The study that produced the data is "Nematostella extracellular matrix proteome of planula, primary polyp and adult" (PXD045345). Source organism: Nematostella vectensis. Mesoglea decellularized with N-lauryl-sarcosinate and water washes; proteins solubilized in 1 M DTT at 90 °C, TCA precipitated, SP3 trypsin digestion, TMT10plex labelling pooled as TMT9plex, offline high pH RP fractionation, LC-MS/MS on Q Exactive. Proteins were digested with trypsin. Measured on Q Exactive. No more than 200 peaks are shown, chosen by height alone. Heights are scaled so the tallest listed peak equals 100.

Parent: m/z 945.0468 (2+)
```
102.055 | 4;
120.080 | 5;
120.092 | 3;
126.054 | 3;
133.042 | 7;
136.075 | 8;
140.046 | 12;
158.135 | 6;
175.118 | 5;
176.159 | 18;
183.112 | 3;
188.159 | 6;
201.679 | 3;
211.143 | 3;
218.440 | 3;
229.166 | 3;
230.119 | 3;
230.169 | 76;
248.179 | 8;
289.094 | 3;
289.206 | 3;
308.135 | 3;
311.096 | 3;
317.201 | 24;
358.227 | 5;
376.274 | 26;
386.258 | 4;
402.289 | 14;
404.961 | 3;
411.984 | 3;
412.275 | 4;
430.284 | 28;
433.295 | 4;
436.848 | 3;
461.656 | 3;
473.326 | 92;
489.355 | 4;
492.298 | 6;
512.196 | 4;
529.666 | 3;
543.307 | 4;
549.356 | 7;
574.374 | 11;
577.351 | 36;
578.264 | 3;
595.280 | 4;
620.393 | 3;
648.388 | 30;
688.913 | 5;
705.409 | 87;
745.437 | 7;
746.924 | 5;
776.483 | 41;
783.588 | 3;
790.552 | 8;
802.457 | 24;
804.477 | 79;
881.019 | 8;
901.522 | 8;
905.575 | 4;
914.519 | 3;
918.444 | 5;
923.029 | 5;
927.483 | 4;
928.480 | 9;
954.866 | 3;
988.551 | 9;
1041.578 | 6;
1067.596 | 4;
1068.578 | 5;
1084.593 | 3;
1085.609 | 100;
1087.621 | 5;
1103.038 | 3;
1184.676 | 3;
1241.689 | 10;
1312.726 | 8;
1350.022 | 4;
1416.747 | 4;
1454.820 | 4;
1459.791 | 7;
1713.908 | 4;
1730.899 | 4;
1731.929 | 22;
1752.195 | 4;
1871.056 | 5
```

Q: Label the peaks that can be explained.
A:
ion	m/z
y1 +K[+229.1629]	376.274
y2 +P	473.326
y3 +T	574.374
y5 +GN	745.437
y6 +G	802.457
y9 +PSV	1085.609
y9++	543.307
y10 +V	1184.676
y11 +G	1241.689
y12 +A	1312.726
y13 +F	1459.791
b1 +[+229.1629]-S	317.201
b2 +L	430.284
b3 +F	577.351
b4 +A	648.388
b5 +G	705.409
b6 +V	804.477
b7 +P	901.522
b8 +S	988.551
b9 +V	1087.621
y9-H2O	1067.596
y9-NH3	1068.578
b2-H2O	412.275
a1	289.206
a2	402.289
a3	549.356
a4	620.393
a6	776.483
imm F	120.080
tag ion	230.169

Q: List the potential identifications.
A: [+229.1629]-SLFAGVPSVGGNTPK[+229.1629] (prob. 99%)

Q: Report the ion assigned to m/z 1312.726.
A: The peak at m/z 1312.726 is y12: the last 12 residues (AGVPSVGGNTPK), charge 1+.

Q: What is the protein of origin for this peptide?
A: Surfeit locus protein 4 homolog (NEMVEDRAFT_v1g241141, A7RWB5), residues 146 to 160.

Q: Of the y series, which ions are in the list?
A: y1, y2, y3, y5, y6, y9, y10, y11, y12 and y13.

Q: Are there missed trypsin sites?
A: No, none.